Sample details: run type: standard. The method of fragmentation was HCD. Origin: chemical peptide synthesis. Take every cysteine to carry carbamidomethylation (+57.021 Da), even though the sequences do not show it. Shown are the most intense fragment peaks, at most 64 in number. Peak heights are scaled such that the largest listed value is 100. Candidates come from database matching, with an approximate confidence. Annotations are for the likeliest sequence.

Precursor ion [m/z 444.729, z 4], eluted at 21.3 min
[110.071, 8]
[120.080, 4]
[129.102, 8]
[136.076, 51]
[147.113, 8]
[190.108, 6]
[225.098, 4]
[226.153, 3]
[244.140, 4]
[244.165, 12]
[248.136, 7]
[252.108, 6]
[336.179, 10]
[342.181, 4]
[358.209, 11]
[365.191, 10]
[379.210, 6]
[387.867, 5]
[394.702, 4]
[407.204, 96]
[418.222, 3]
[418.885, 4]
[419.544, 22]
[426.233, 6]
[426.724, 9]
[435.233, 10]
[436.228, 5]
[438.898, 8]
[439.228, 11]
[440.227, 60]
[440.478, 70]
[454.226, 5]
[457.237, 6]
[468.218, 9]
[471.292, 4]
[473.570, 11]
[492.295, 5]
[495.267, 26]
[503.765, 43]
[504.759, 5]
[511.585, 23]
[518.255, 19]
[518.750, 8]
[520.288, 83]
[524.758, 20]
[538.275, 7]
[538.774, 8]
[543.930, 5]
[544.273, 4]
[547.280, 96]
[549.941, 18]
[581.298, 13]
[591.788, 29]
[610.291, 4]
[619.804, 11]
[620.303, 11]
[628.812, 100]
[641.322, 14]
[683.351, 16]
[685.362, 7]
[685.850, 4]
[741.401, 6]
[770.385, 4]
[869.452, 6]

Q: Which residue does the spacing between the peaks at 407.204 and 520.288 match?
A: Gap 113.084: leucine or isoleucine (L/I), residue mass 113.084.

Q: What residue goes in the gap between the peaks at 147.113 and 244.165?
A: gap=97.052; residue=proline (P); residue mass=97.053

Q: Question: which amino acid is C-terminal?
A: Lysine, i.e. K.

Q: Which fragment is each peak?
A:
  147.113 y1
  244.165 y2
  358.209 y3
  495.267 y4
  248.136 y4^2
  741.401 y6
  435.233 y7^2
  503.765 y8^2
  336.179 y8^3
  547.280 y9^2
  365.191 y9^3
  628.812 y10^2
  419.544 y10^3
  457.237 y11^3
  244.140 b2
  407.204 b3
  520.288 b4
  683.351 b5
  342.181 b5^2
  770.385 b6
  454.226 b7^2
  518.255 b8^2
  591.788 b9^2
  641.322 b10^2
  473.570 b11^3
  511.585 b12^3
  543.930 b13^3
  129.102 y1-18
  226.153 y2-18
  426.724 y7-17^2
  538.275 y9-18^2
  619.804 y10-18^2
  620.303 y10-17^2
  379.210 a3
  492.295 a4
  440.227 p-18^4
  440.478 p-17^4
  225.098 int(SH)
  252.108 int(HN)
  110.071 immonium H
  120.080 immonium F
  136.076 immonium Y
  538.774 y9-18^2 M+1

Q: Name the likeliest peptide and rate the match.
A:
1. RSYLYSHQFVHNPK, probability 0.99

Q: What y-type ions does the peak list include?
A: y1, y2, y3, y4, y6, y7, y8, y9, y10 and y11.

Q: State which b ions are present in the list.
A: b2, b3, b4, b5, b6, b7, b8, b9, b10, b11, b12 and b13.

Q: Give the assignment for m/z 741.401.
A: Ion: y6. m/z: 741.401. Corresponds to the last 6 residues (FVHNPK), charge 1+.

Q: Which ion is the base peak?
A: m/z 628.812 is y10^2: the last 10 residues (YSHQFVHNPK), charge 2+.